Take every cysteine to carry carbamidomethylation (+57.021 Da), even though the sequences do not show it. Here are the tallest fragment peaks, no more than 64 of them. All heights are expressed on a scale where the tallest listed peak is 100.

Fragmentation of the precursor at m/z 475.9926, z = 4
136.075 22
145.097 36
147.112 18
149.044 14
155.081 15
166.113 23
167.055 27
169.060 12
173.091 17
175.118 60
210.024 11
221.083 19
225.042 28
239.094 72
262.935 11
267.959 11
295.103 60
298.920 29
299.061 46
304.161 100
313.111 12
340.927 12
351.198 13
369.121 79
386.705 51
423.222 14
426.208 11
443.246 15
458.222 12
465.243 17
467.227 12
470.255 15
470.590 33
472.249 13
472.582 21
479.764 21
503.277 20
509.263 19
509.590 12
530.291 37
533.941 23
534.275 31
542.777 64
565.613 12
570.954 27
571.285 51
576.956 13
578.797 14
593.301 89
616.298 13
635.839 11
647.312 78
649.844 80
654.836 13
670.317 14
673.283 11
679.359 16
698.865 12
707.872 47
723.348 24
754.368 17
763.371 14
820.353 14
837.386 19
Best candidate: ATEGQGSEQKIPGATN(+0.98)RR (0.95)
Modifications: deamidation on N16
Theoretical neutral mass: 1899.9399 Da
Mass error: +0.7 ppm
Bond coverage: 9 of 17
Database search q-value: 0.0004
From protein: Antithrombin-III (SERPINC1, P41361)
Organism: Bos taurus
Neutral mass: 1899.941 Da
Labelled peaks: 145.097 a2, 155.081 b2-H2O, 166.113 y2++, 173.091 b2, 175.118 y1, 386.705 y7++, 443.246 y8++, 472.249 y13+++, 472.582 y13+++ M+1, 533.941 y15+++, 534.275 y15+++ M+1, 576.956 y16+++, 635.839 y11++, 679.359 y12++, 698.865 y13-H2O++, 707.872 y13++

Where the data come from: Species in the dataset: Homo sapiens and Mus musculus. Cleavage enzyme: trypsin. The instrument used was Q Exactive.